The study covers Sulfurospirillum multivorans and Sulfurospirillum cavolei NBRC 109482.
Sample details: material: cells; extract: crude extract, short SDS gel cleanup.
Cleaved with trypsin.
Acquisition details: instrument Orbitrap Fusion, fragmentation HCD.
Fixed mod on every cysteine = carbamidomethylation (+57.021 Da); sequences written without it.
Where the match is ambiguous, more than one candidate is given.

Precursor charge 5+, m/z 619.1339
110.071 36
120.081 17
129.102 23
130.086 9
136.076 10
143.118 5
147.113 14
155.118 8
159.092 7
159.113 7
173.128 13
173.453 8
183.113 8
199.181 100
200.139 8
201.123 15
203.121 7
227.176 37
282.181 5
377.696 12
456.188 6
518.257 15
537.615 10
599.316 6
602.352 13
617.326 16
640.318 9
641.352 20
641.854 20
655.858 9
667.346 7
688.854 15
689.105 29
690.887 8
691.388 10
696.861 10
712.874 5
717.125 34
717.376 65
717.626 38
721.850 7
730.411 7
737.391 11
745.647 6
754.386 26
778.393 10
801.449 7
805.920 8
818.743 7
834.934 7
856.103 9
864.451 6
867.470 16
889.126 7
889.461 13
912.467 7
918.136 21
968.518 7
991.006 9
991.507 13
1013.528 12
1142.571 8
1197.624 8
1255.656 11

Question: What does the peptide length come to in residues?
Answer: Residue count: 26.

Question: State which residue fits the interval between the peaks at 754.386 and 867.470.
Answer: Subtraction gives 113.084, which matches the residue mass of leucine or isoleucine (L/I) (113.084).

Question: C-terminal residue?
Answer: The residue is lysine (K).

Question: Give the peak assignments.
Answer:
| m/z | ion |
|---|---|
| 147.113 | y(1) +K |
| 518.257 | y(4) +NQE |
| 617.326 | y(5) +V |
| 754.386 | y(6) +H |
| 377.696 | y(6)^2 |
| 867.470 | y(7) +L |
| 968.518 | y(8) +T |
| 1197.624 | y(10) +TQ |
| 599.316 | y(10)^2 |
| 655.858 | y(11)^2 +L |
| 737.391 | y(12)^2 +Y |
| 805.920 | y(13)^2 +H |
| 537.615 | y(13)^3 |
| 991.507 | y(16)^2 +EIE |
| 856.103 | y(21)^3 |
| 889.126 | y(22)^3 +V |
| 918.136 | y(23)^3 +S |
| 227.176 | b(2) +II |
| 129.102 | y(1)-H2O |
| 130.086 | y(1)-NH3 |
| 199.181 | a(2) |
| 173.128 | internal IS-CO |
| 183.113 | internal IS-H2O |
| 201.123 | internal IS |
| 110.071 | immonium H |
| 136.076 | immonium Y |
| 889.461 | y(22)^3 isotope |

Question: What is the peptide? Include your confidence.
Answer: IIISVLGREEEIEHYLTQTLHVNQEK
Posterior probability: 99%